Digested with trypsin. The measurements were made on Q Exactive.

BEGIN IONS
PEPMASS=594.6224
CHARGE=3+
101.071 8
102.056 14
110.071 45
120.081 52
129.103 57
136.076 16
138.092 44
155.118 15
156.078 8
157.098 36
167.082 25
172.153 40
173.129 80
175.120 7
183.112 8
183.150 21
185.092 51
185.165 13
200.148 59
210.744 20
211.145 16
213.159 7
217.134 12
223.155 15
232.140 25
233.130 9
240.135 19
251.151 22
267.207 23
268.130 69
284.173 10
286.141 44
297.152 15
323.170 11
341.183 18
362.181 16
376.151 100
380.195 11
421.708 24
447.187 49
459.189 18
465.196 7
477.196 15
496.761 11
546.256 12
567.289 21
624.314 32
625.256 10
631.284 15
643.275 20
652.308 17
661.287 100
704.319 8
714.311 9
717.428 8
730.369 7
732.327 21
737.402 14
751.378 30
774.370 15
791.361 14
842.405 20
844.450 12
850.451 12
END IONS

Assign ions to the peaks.
284.173 (y2 +HK), 631.284 (y5 +AEM[+15.9949]), 730.369 (y6 +V), 251.151 (b2 +HI), 380.195 (b3 +E), 624.314 (b5 +PF), 737.402 (b6 +I), 129.103 (y1-H2O), 362.181 (b3-H2O), 567.289 (b10-H2O^2+), 223.155 (a2), 102.056 (imm. E), 110.071 (imm. H), 120.081 (imm. F)

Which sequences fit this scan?
HIEPFIEDAVAEM[+15.9949]HK - 99%

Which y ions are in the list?
y2, y5 and y6.

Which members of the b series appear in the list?
b2, b3, b5 and b6.

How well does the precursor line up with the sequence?
Error in ppm: 0.0 (calculated m/z 594.6224).